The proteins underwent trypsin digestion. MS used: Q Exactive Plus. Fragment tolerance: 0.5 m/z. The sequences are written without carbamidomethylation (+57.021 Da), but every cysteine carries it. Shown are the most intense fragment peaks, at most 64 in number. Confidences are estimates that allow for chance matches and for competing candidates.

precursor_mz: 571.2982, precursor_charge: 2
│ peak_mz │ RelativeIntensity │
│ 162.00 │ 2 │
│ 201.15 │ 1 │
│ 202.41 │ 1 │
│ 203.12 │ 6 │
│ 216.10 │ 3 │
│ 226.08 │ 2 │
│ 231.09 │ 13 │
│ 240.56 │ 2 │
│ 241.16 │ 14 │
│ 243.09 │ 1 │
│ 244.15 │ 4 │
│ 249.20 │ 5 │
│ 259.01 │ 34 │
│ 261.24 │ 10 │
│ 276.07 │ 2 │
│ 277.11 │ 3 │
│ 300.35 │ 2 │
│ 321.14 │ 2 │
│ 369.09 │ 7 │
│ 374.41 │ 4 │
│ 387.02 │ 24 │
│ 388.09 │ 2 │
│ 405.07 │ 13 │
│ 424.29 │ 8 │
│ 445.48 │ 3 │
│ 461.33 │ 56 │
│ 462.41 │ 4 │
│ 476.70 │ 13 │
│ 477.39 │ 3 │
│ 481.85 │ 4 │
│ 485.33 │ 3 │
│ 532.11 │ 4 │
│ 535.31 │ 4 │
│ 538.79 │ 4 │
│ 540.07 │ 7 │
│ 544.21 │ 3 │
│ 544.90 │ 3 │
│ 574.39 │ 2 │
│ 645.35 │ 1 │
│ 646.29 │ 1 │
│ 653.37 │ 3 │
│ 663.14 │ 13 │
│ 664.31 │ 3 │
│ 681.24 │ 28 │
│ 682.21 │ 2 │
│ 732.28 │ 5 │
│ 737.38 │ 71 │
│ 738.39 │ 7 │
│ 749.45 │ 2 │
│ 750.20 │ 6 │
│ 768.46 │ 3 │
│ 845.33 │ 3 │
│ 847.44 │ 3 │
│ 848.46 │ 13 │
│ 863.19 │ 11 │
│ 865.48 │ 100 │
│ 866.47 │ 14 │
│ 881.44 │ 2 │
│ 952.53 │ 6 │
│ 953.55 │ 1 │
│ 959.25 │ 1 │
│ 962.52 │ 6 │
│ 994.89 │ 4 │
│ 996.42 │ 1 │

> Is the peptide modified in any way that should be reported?
Yes. What should be reported: oxidation on M2.

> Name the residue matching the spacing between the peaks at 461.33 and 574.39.
With a residue mass of 113.08, leucine or isoleucine (L/I) matches the gap of 113.06.

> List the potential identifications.
IM(+15.99)LSIYSGNK 0.95

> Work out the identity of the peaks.
b6 = 737.38 | b4 = 461.33 | y6 = 681.24 | y4 = 405.07 | y2 or b2 = 261.24 | b6 iso1 = 738.39 | b3 = 374.41 | b4 iso1 = 462.41 | y7 = 768.46 | b5 = 574.39 | y6 iso1 = 682.21

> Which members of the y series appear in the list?
y4, y6 and y7.

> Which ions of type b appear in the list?
b3, b4, b5 and b6.

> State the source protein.
Amino acid adenylation domain-containing protein (J5227_23425, A0A8I2BB89), residues 1356 to 1365.